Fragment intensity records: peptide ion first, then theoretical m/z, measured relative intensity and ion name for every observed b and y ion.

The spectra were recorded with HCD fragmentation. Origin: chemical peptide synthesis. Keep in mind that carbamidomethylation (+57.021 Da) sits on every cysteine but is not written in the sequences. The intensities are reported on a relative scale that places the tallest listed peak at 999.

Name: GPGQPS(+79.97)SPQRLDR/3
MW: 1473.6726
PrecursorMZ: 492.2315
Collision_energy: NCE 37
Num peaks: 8
155.081 599 b2
175.119 999 y1
212.103 330 b3
340.162 240 b4
392.725 210 y6 2+
436.241 140 y7 2+
593.274 40 b11 2+
632.296 60 y10 2+

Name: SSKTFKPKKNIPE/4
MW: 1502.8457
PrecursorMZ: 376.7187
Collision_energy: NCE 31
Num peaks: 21
148.060 549 y1
175.071 220 b2
245.113 999 y2
303.166 110 b3
340.192 80 b6 2+
358.197 30 y3
382.893 100 b10 3+
404.214 170 b4
413.245 180 y7 2+
420.587 500 b11 3+
443.934 480 y11 3+
452.938 190 b12 3+
472.945 110 y12 3+
477.293 80 y8 2+
516.814 50 b9 2+
550.827 50 y9 2+
573.835 330 b10 2+
601.351 180 y10 2+
630.377 180 b11 2+
679.377 70 b6
825.483 70 y7

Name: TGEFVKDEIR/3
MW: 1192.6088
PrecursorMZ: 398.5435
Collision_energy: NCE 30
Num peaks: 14
159.076 320 b2
175.119 420 y1
288.119 90 b3
288.203 500 y2
330.687 230 y5 2+
380.222 220 y6 2+
417.246 270 y3
453.756 500 y7 2+
518.277 160 y8 2+
532.273 749 y4
546.788 869 y9 2+
660.367 999 y5
759.436 400 y6
906.504 180 y7

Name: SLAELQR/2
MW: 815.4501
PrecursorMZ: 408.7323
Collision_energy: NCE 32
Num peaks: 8
175.119 120 y1
201.123 200 b2
272.160 20 b3
303.178 40 y2
416.262 210 y3
545.304 220 y4
616.341 999 y5
729.425 10 y6

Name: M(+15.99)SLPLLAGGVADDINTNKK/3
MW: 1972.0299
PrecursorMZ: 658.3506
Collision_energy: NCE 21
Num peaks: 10
235.075 185 b2
348.159 271 b3
616.318 43 y12 2+
651.836 54 y13 2+
708.378 43 y14 2+
764.920 22 y15 2+
813.446 999 y16 2+
869.989 98 y17 2+
913.505 43 y18 2+
1018.516 22 y9

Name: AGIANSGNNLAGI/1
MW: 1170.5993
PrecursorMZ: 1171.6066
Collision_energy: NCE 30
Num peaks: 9
242.150 379 b3
313.187 517 b4
427.230 327 b5
514.262 396 b6
571.283 362 b7
685.326 482 b8
799.369 999 b9
912.453 879 b10
983.490 482 b11

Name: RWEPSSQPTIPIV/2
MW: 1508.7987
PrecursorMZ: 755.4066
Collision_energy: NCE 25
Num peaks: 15
231.170 30 y2
328.223 999 y3
436.206 10 b7 2+
441.307 30 y4
472.230 50 b3
535.257 50 b9 2+
591.799 40 b10 2+
639.408 70 y6
640.325 80 b11 2+
696.867 20 b12 2+
743.347 20 b6
871.406 180 b7
1038.583 10 y10
1069.506 60 b9
1182.590 949 b10